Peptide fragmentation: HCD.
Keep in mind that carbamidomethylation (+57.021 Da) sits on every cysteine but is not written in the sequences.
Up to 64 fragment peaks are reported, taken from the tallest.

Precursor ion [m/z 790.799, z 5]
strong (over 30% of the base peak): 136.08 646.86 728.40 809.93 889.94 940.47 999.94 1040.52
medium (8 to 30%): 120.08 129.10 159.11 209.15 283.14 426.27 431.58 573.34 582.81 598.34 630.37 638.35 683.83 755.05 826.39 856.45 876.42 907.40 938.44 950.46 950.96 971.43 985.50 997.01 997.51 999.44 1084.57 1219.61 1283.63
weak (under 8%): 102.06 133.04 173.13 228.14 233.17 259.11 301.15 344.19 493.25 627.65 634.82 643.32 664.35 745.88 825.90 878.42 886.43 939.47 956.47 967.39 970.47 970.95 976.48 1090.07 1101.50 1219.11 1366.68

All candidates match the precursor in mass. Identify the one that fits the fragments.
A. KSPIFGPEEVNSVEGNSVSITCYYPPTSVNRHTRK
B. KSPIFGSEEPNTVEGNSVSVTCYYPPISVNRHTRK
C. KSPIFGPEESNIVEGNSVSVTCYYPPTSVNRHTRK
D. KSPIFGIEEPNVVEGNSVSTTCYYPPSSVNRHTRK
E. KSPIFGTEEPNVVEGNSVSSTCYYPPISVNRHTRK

A, that is, KSPIFGPEEVNSVEGNSVSITCYYPPTSVNRHTRK.

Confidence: secure, 99%
Interpreted peaks: {"102.06": "imm E", "120.08": "imm F", "129.10": "y1-H2O+", "133.04": "imm C(cam)", "136.08": "imm Y", "259.11": "internal GNS", "283.14": "internal VNS-H2O", "301.15": "internal VNS", "426.27": "b4+", "431.58": "y11+++", "493.25": "b9++", "573.34": "b5+", "598.34": "y10++", "630.37": "b6+", "638.35": "y11-NH3++", "643.32": "b12++", "646.86": "y11++", "728.40": "y12++", "809.93": "y13++", "886.43": "b17++", "889.94": "y14++", "940.47": "y15++", "985.50": "b9+", "997.01": "y16++", "997.51": "y16++ isotope", "1040.52": "y17++", "1084.57": "b10+", "1090.07": "y18++", "1219.11": "y21++", "1219.61": "y21++ isotope", "1283.63": "y22++"}